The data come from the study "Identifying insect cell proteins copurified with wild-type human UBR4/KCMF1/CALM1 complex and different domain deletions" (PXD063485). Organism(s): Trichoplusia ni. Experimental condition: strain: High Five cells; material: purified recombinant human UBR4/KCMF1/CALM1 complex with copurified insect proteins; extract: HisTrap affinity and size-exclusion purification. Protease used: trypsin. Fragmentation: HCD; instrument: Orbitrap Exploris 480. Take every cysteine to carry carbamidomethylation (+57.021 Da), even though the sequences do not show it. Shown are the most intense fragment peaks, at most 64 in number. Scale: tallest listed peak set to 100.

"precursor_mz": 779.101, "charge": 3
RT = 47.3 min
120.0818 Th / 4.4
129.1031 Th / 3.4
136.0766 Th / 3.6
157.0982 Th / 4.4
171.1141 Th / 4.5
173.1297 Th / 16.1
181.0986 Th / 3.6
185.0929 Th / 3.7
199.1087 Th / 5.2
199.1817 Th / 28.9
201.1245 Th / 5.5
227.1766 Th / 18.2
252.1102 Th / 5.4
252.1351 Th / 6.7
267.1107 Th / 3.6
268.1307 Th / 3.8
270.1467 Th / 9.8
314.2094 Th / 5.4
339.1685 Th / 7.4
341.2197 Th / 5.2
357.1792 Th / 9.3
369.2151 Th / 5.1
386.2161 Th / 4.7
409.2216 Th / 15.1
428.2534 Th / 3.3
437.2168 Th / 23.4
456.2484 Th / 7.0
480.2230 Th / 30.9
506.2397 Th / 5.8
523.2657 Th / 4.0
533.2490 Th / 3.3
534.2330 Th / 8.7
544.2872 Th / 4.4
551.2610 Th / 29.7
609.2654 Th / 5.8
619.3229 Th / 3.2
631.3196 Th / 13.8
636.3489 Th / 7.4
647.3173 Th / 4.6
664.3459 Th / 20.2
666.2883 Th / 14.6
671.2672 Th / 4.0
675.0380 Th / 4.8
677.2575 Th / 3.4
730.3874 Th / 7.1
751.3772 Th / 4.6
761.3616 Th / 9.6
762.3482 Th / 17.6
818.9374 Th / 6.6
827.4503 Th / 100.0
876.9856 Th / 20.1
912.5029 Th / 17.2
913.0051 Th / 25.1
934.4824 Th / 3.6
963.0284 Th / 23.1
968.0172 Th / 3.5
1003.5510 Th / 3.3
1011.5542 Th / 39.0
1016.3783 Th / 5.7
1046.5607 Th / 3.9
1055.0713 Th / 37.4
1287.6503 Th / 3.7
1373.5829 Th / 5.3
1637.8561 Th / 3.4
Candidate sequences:
1) LISPTAVPIRGPQAGFVSGTPGGR | 0.99
Modifications: none | Chemical formula: C104H171N31O30 | Explained intensity: 61% | Bonds covered: 12 of 23 | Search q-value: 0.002 | Taxon: Trichoplusia ni | Measured neutral mass: 2334.281 Da | Termini: one end was not made by the enzyme
Peak assignments:
120.0818 Th / 4.4 immonium F
129.1031 Th / 3.4 unknown
136.0766 Th / 3.6 unknown
157.0982 Th / 4.4 internal SP-CO
171.1141 Th / 4.5 internal AV
173.1297 Th / 16.1 internal IS-CO
181.0986 Th / 3.6 internal PT-H2O
185.0929 Th / 3.7 internal SP
199.1087 Th / 5.2 internal PT
199.1817 Th / 28.9 a2+
201.1245 Th / 5.5 internal IS
227.1766 Th / 18.2 b2+
252.1102 Th / 5.4 unknown
252.1351 Th / 6.7 internal PTA-H2O
267.1107 Th / 3.6 unknown
268.1307 Th / 3.8 unknown
270.1467 Th / 9.8 internal PTA
314.2094 Th / 5.4 b3+
339.1685 Th / 7.4 unknown
341.2197 Th / 5.2 unknown
357.1792 Th / 9.3 internal SPTA
369.2151 Th / 5.1 internal PTAV
386.2161 Th / 4.7 y4+
409.2216 Th / 15.1 unknown
428.2534 Th / 3.3 unknown
437.2168 Th / 23.4 unknown
456.2484 Th / 7.0 unknown
480.2230 Th / 30.9 unknown
506.2397 Th / 5.8 unknown
523.2657 Th / 4.0 unknown
533.2490 Th / 3.3 unknown
534.2330 Th / 8.7 unknown
544.2872 Th / 4.4 y6+
551.2610 Th / 29.7 unknown
609.2654 Th / 5.8 unknown
619.3229 Th / 3.2 unknown
631.3196 Th / 13.8 y7+
636.3489 Th / 7.4 unknown
647.3173 Th / 4.6 unknown
664.3459 Th / 20.2 unknown
666.2883 Th / 14.6 unknown
671.2672 Th / 4.0 unknown
675.0380 Th / 4.8 unknown
677.2575 Th / 3.4 unknown
730.3874 Th / 7.1 y8+
751.3772 Th / 4.6 unknown
761.3616 Th / 9.6 unknown
762.3482 Th / 17.6 unknown
818.9374 Th / 6.6 y17-NH3++
827.4503 Th / 100.0 y17++
876.9856 Th / 20.1 y18++
912.5029 Th / 17.2 y19++
913.0051 Th / 25.1 y19++ 13C
934.4824 Th / 3.6 y10+
963.0284 Th / 23.1 y20++
968.0172 Th / 3.5 unknown
1003.5510 Th / 3.3 unknown
1011.5542 Th / 39.0 y21++
1016.3783 Th / 5.7 unknown
1046.5607 Th / 3.9 y22-NH3++
1055.0713 Th / 37.4 y22++
1287.6503 Th / 3.7 y14+
1373.5829 Th / 5.3 unknown
1637.8561 Th / 3.4 unknown